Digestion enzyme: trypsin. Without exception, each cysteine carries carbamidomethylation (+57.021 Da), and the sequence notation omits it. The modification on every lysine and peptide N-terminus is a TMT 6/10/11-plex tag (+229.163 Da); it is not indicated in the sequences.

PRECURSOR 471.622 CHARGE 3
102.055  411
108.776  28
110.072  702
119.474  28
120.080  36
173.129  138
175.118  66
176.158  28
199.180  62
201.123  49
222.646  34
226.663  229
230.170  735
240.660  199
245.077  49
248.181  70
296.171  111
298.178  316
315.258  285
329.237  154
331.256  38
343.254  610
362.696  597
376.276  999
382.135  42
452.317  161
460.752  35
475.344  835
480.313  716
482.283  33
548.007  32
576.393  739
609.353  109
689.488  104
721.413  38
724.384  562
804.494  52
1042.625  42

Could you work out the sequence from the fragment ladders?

The uncharged mass of the precursor at m/z 471.622 (3+) is 1411.844 Da.

The y-ion series, read from the C-terminus, with a start of 19.018 (water plus a proton):
y1 376.276: +357.258 = K(+229.16)
y2 475.344: +99.068 = V
y3 576.393: +101.049 = T
Final y -> MH+: 836.46 = unidentified residues

The b-ion series, read from the N-terminus, with a start of 1.007 (one proton):
b1 343.254: +342.247 = L/I with the terminal +229.16
b2 480.313: +137.059 = H
b3 609.353: +129.040 = E
b4 724.384: +115.031 = D

b 724.384 plus y 576.393 differs from the neutral mass plus two protons by 113.08 = L/I

The peptide LHEDLTVK is the match, with a theoretical mass of 1411.844 Da. These steps cannot tell L from I.

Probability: 0.99
Peak labels:
102.055  immonium E
110.072  immonium H
173.129  int TV-CO
201.123  int TV
230.170  cleaved tag
240.660  b2 2+
245.077  int ED
315.258  a1
343.254  b1
362.696  b4 2+
376.276  y1
382.135  int HED
452.317  a2
460.752  b6-H2O 2+
475.344  y2
480.313  b2
576.393  y3
609.353  b3
724.384  b4